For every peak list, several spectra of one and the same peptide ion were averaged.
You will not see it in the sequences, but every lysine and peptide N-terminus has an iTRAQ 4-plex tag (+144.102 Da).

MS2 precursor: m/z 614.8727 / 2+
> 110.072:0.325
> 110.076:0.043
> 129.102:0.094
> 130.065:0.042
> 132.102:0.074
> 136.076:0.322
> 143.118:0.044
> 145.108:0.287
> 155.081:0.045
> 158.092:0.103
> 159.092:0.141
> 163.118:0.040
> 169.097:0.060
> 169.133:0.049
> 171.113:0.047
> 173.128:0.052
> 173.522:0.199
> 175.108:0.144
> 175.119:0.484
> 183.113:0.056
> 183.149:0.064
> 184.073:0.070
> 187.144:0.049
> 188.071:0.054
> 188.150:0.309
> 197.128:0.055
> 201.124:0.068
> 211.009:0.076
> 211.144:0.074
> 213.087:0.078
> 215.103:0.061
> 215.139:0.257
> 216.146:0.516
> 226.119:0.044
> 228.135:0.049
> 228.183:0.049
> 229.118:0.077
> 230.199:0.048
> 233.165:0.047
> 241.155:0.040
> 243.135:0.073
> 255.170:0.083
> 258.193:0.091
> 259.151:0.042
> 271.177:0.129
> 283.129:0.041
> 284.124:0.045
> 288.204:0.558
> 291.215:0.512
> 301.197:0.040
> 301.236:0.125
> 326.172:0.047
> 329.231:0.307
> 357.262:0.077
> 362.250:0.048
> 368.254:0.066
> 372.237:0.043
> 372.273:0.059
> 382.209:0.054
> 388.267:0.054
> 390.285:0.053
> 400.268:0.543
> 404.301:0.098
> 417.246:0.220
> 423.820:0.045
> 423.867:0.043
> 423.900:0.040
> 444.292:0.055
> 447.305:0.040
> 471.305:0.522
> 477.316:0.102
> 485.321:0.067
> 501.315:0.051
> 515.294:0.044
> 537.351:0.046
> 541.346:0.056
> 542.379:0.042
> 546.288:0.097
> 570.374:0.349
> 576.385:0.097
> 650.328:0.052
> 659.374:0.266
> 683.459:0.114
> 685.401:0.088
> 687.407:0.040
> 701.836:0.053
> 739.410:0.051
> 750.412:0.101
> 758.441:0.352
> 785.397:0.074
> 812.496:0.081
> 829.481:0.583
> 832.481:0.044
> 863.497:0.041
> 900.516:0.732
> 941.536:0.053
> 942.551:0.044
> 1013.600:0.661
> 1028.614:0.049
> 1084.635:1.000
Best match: ALAAVLEELR (99%)
Molecular formula: C52[13C]3H97N14[15N]O16
Theoretical neutral mass: 1227.7309 Da
Bonds covered: 9 of 9
Order taken from the database: none
What each peak is:
mz,ion
175.119,y(1)
288.204,y(2)
417.246,y(3)
546.288,y(4)
659.374,y(5)
758.441,y(6)
829.481,y(7)
900.516,y(8)
1013.600,y(9)
216.146,b(1)
329.231,b(2)
400.268,b(3)
471.305,b(4)
570.374,b(5)
683.459,b(6)
812.496,b(7)
941.536,b(8)
158.092,y(1)-NH3
271.177,y(2)-NH3
188.150,a(1)
301.236,a(2)
372.273,a(3)
542.379,a(5)
143.118,int AV-CO
171.113,int AV
215.139,int LE-CO
243.135,int LE
145.108,tag ion
942.551,b(8) iso1

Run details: The sample was sourced from Plasmodium falciparum. Fragmentation was carried out by HCD.